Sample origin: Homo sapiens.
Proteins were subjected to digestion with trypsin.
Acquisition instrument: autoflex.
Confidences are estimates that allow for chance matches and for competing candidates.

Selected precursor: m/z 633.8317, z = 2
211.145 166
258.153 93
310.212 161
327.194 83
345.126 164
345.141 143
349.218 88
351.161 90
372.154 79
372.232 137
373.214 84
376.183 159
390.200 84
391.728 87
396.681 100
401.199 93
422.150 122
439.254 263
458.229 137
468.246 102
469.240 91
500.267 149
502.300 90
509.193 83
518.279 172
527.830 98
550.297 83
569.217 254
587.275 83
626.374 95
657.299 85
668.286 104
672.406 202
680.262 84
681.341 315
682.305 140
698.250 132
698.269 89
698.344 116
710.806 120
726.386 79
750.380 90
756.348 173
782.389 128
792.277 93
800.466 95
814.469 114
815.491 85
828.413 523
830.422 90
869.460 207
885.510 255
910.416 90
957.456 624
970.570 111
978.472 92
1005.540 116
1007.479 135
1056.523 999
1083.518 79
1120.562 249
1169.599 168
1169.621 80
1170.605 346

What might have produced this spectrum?
* PLVEFYEEIK (confident)

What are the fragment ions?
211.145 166 b2
258.153 93 n/a
310.212 161 b3
327.194 83 n/a
345.126 164 n/a
345.141 143 n/a
349.218 88 n/a
351.161 90 n/a
372.154 79 n/a
372.232 137 n/a
373.214 84 n/a
376.183 159 internal-VEF
390.200 84 n/a
391.728 87 n/a
396.681 100 n/a
401.199 93 n/a
422.150 122 n/a
439.254 263 b4
458.229 137 n/a
468.246 102 n/a
469.240 91 n/a
500.267 149 y4-H2O
502.300 90 n/a
509.193 83 n/a
518.279 172 y4
527.830 98 n/a
550.297 83 n/a
569.217 254 n/a
587.275 83 n/a
626.374 95 n/a
657.299 85 n/a
668.286 104 n/a
672.406 202 n/a
680.262 84 n/a
681.341 315 y5
682.305 140 n/a
698.250 132 n/a
698.269 89 n/a
698.344 116 n/a
710.806 120 n/a
726.386 79 n/a
750.380 90 n/a
756.348 173 n/a
782.389 128 n/a
792.277 93 n/a
800.466 95 n/a
814.469 114 n/a
815.491 85 n/a
828.413 523 y6
830.422 90 n/a
869.460 207 n/a
885.510 255 n/a
910.416 90 n/a
957.456 624 y7
970.570 111 n/a
978.472 92 n/a
1005.540 116 n/a
1007.479 135 b8
1056.523 999 y8
1083.518 79 n/a
1120.562 249 b9
1169.599 168 y9
1169.621 80 n/a
1170.605 346 n/a

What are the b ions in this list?
b2, b3, b4, b8 and b9.

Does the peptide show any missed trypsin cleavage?
Zero.

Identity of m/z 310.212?
At m/z 310.212 the ion is b3, which denotes the first 3 residues (PLV), charge 1+.

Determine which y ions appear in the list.
y4, y5, y6, y7, y8 and y9.